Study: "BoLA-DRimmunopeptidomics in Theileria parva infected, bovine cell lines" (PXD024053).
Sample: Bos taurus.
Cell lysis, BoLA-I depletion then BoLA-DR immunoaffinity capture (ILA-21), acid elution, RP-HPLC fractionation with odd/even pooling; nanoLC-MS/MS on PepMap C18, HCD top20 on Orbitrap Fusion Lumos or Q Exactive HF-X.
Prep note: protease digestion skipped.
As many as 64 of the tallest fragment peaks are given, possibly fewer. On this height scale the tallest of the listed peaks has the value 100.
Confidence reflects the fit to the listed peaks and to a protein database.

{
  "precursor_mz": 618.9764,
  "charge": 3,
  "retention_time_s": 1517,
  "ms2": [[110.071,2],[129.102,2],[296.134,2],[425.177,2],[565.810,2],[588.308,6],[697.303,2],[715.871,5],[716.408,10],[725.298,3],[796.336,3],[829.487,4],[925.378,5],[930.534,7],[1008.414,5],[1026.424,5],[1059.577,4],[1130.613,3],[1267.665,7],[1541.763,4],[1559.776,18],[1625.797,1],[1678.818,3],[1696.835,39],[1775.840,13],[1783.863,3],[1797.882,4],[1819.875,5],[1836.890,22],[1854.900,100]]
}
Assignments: y5+ at 588.308, y6+ at 716.408, y7+ at 829.487, y8+ at 930.534, y9+ at 1059.577, y10+ at 1130.613, y10++ at 565.810, y11+ at 1267.665, y12++ at 715.871, y13+ at 1559.776, y14+ at 1696.835, y15+ at 1797.882, b3+ at 296.134, b4+ at 425.177, b6+ at 725.298, b7+ at 796.336, b8+ at 925.378, b9+ at 1026.424, y13-H2O+ at 1541.763, y14-H2O+ at 1678.818, b9-H2O+ at 1008.414, a6+ at 697.303, prec+ at 1854.900, immonium H at 110.071
Assignment: GTHEYHAETIKNVREA (0.99)
PTMs: none; Calculated mass: 1853.9020 Da; Precursor error: +2.9 ppm; Intensity explained: 84%; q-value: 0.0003; Neutral mass: 1853.907 Da